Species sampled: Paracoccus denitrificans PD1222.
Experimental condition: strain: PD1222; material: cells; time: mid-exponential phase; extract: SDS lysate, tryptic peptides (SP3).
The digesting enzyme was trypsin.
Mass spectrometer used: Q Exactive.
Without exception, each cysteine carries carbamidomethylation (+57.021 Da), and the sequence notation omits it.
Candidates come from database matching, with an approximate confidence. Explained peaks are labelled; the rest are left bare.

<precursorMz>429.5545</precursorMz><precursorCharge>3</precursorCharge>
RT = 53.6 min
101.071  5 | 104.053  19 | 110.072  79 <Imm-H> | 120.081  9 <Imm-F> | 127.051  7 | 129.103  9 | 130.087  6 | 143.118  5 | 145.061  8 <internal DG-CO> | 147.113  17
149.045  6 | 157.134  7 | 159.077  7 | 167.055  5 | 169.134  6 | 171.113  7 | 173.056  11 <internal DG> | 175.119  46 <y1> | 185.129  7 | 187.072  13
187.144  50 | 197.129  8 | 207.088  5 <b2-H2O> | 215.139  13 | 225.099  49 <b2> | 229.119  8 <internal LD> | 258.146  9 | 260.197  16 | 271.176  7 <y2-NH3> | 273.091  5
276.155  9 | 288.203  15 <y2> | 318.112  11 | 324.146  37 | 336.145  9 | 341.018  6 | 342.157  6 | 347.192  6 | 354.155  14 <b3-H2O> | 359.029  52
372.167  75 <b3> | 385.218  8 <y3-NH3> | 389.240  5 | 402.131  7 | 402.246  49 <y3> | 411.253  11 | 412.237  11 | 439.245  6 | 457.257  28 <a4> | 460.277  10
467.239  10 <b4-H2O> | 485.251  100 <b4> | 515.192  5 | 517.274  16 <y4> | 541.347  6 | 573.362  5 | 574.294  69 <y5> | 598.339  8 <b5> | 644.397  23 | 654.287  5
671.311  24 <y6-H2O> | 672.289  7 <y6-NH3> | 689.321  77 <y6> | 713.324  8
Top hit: HSFLLDGDNIR
Estimated probability: 99%
Next best: none close
Modifications: none
Calculated monoisotopic mass: 1285.6415 Da
Error: +0.1 ppm
Matched intensity: 61%
Cleavages seen: 9 of 10
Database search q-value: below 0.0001
Protein: Multifunctional fusion protein (cysC, A1BAB6)
Position in protein: 499-509
Protein's organism: Paracoccus denitrificans
Likely interfering peptide: TLALLAEK, charge 2, m/z 429.77; its peaks: 147.113 y1, 215.139 b2, 276.155 y2, 347.192 y3, 460.277 y4, 573.362 y5, 644.397 y6